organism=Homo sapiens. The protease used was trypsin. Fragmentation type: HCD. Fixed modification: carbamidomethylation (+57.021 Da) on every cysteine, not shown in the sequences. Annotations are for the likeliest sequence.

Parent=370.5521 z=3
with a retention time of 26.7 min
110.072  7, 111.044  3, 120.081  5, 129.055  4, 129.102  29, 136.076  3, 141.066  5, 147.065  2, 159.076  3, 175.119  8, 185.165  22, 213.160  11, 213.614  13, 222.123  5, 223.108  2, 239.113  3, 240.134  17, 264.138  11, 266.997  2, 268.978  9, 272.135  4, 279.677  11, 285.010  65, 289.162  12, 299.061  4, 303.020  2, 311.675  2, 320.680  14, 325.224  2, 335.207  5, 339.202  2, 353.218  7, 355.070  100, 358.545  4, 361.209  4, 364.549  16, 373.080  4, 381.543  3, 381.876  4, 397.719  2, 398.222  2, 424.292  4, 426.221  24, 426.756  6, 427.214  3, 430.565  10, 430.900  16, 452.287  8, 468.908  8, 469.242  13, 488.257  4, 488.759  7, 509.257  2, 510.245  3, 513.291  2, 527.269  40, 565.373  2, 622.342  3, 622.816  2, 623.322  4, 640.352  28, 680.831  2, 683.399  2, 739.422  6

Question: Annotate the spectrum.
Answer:
175.119,y1 +R
289.162,y2 +N
426.221,y3 +H
213.614,y3^2
527.269,y4 +T
264.138,y4^2
640.352,y5 +L
320.680,y5^2
739.422,y6 +V
426.756,y7^2 +I
272.135,y2-NH3
509.257,y4-H2O
510.245,y4-NH3
622.342,y5-H2O
623.322,y5-NH3
311.675,y5-H2O^2
361.209,y6-H2O^2
240.134,b2-H2O
353.218,b3-H2O
452.287,b4-H2O
565.373,b5-H2O
364.549,precursor-H2O^3
110.072,immonium H

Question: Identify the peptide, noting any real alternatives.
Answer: EKIVLTHNR (confidence 99%)

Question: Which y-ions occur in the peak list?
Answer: y1, y2, y3, y4, y5, y6 and y7.

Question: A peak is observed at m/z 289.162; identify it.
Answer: m/z 289.162 is y2: the last 2 residues (NR), charge 1+.

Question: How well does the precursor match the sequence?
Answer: The calculated value is m/z 370.5524, and the resulting error is -0.7 ppm.

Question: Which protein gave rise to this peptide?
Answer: Protein Mis18-beta (OIP5, O43482), residues 201 to 209.